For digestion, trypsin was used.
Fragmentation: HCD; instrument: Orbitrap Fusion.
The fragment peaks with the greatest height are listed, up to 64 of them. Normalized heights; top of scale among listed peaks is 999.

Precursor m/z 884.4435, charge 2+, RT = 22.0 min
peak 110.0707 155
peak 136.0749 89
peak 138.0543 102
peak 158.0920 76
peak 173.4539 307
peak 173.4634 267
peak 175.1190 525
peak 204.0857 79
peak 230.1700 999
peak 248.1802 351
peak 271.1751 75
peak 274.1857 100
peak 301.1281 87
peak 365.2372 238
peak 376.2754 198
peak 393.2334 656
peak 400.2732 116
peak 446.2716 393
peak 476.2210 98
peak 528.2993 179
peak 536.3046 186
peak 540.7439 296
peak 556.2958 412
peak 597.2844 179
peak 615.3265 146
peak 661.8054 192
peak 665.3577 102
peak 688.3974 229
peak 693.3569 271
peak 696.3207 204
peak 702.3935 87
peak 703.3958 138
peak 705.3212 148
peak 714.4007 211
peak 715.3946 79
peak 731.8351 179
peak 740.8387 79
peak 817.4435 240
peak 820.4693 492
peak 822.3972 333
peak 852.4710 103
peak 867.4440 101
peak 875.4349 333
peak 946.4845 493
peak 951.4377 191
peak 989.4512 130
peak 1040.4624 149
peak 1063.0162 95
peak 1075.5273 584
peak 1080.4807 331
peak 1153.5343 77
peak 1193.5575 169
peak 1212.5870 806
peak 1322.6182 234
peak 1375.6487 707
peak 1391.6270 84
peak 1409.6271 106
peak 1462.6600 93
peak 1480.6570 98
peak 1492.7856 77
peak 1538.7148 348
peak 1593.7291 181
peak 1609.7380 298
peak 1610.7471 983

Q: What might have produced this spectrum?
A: [+229.1629]-YYHEEELESALR (99%)

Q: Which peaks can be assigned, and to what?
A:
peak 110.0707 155 immonium H
peak 136.0749 89 immonium Y
peak 138.0543 102 none
peak 158.0920 76 y1-17
peak 173.4539 307 none
peak 173.4634 267 none
peak 175.1190 525 y1
peak 204.0857 79 none
peak 230.1700 999 tag ion
peak 248.1802 351 none
peak 271.1751 75 y2-17
peak 274.1857 100 none
peak 301.1281 87 internal YH
peak 365.2372 238 a1
peak 376.2754 198 none
peak 393.2334 656 b1
peak 400.2732 116 none
peak 446.2716 393 y4
peak 476.2210 98 none
peak 528.2993 179 a2
peak 536.3046 186 none
peak 540.7439 296 b6^2+
peak 556.2958 412 b2
peak 597.2844 179 b7^2+
peak 615.3265 146 none
peak 661.8054 192 b8^2+
peak 665.3577 102 a3
peak 688.3974 229 y6
peak 693.3569 271 b3
peak 696.3207 204 b9-18^2+
peak 702.3935 87 none
peak 703.3958 138 none
peak 705.3212 148 b9^2+
peak 714.4007 211 none
peak 715.3946 79 none
peak 731.8351 179 b10-18^2+
peak 740.8387 79 b10^2+
peak 817.4435 240 y7
peak 820.4693 492 none
peak 822.3972 333 b4
peak 852.4710 103 none
peak 867.4440 101 none
peak 875.4349 333 prec-18^2+
peak 946.4845 493 y8
peak 951.4377 191 b5
peak 989.4512 130 none
peak 1040.4624 149 none
peak 1063.0162 95 none
peak 1075.5273 584 y9
peak 1080.4807 331 b6
peak 1153.5343 77 none
peak 1193.5575 169 b7
peak 1212.5870 806 y10
peak 1322.6182 234 b8
peak 1375.6487 707 y11
peak 1391.6270 84 b9-18
peak 1409.6271 106 b9
peak 1462.6600 93 b10-18
peak 1480.6570 98 b10
peak 1492.7856 77 none
peak 1538.7148 348 none
peak 1593.7291 181 none
peak 1609.7380 298 none
peak 1610.7471 983 none

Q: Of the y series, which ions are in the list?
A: y1, y4, y6, y7, y8, y9, y10 and y11.

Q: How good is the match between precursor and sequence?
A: Since the calculated m/z is 884.4412, the error works out to +2.6 ppm.

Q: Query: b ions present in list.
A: b1, b2, b3, b4, b5, b6, b7, b8, b9 and b10.

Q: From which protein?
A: Carboxypeptidase D (CPD, O75976), residues 58 to 69.